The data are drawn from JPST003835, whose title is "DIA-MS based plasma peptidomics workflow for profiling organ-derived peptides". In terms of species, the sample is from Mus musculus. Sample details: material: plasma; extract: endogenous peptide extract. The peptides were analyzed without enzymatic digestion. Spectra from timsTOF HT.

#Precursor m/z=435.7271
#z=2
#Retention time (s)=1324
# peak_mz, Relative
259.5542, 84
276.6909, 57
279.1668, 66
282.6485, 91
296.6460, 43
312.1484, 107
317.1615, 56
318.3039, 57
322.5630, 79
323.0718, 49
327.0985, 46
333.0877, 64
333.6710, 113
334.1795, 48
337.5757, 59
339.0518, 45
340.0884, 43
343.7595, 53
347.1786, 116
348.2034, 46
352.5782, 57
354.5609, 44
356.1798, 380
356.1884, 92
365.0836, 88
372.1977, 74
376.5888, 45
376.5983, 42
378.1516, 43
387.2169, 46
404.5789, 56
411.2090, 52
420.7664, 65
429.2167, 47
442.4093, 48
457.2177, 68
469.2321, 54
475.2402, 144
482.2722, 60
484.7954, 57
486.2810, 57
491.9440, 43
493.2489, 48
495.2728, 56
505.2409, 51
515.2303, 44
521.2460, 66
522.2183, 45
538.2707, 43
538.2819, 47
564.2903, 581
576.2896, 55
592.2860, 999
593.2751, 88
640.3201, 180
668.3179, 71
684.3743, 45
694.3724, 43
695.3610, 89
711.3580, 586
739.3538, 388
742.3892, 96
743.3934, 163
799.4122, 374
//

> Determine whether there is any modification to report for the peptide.
The answer is no.

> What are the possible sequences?
AGSRGYFL
Match probability: 99%

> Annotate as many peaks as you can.
592.2860 [b6], 711.3580 [a7], 564.2903 [a6], 739.3538 [b7], 799.4122 [y7], 742.3892 [y6], 372.1977 [b4], 279.1668 [y2], 411.2090 [b5-H2O], 429.2167 [b5], 296.6460 [b6²⁺]

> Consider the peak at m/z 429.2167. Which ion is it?
m/z 429.2167 is assigned as b5, that is, the first 5 residues (AGSRG), charge 1+.

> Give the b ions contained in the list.
b4, b5, b6 and b7.

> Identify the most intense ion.
The signal at m/z 592.2860 corresponds to b6, namely the first 6 residues (AGSRGY), charge 1+.

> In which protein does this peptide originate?
Serine--tRNA ligase, cytoplasmic (Sars1, P26638), residues 189 to 196.